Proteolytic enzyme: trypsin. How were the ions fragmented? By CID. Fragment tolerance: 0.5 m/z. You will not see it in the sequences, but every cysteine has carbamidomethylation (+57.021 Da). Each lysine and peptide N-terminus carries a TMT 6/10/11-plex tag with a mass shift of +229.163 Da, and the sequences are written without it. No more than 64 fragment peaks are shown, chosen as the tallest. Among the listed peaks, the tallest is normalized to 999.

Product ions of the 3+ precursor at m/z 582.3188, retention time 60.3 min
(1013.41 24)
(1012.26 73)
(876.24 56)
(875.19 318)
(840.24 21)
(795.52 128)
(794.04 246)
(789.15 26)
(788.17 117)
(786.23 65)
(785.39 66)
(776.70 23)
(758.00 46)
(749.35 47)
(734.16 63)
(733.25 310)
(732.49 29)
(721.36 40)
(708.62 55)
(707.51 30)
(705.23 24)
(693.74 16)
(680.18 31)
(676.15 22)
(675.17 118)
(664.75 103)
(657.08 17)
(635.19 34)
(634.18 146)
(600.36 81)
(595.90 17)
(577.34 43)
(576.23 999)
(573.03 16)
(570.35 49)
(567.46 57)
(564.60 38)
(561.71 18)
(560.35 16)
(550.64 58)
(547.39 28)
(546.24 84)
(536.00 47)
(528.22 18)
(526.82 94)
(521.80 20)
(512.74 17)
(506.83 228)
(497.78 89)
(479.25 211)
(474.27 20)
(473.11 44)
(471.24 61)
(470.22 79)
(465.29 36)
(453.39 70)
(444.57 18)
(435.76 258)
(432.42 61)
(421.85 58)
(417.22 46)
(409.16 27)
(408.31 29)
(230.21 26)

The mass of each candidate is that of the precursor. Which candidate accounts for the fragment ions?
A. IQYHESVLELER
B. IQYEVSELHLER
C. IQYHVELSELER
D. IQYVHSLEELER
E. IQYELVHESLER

D, which is IQYVHSLEELER.

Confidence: high
Matched peaks:
ion	m/z
y3	417.22
b5^2+	435.76
b6^2+	479.25
y8-H2O^2+	497.78
y8^2+	506.83
b7-H2O^2+	526.82
y4	546.24
y4 isotope	547.39
prec-H2O^3+	576.23
b8^2+	600.36
b3	634.18
b3 isotope	635.19
b9^2+	664.75
y5	675.17
y5 isotope	676.15
b10^2+	721.36
b4	733.25
b4 isotope	734.16
y6	788.17
y6 isotope	789.15
y7	875.19
y7 isotope	876.24
y8	1012.26
y8 isotope	1013.41